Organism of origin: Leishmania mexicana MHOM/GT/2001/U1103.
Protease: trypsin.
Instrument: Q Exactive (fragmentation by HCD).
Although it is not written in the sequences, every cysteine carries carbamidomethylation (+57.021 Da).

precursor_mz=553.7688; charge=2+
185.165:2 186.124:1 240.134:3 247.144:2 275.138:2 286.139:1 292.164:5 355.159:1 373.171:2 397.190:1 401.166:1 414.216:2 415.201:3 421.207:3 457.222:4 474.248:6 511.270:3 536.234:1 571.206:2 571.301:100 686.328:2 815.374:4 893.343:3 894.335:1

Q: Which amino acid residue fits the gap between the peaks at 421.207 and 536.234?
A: That is a gap of 115.027, so it matches aspartate (D) (residue mass 115.027).

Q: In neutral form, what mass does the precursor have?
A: Neutral mass = 2 × (m/z − 1.00728) = 1105.523 Da.

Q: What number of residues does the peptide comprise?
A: A total of 9 residues.

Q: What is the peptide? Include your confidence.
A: YKEDPPMAR (confidence 0.99)

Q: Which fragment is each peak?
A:
* 571.301 = y5
* 474.248 = y4
* 292.164 = b2
* 457.222 = y4-17
* 815.374 = y7
* 421.207 = b3
* 373.171 = int KED
* 275.138 = b2-17
* 686.328 = y6
* 536.234 = b4
* 397.190 = int PPMA
* 355.159 = int KED-18

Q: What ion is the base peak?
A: Peak m/z 571.301 -> y5: the last 5 residues (PPMAR), charge 1+.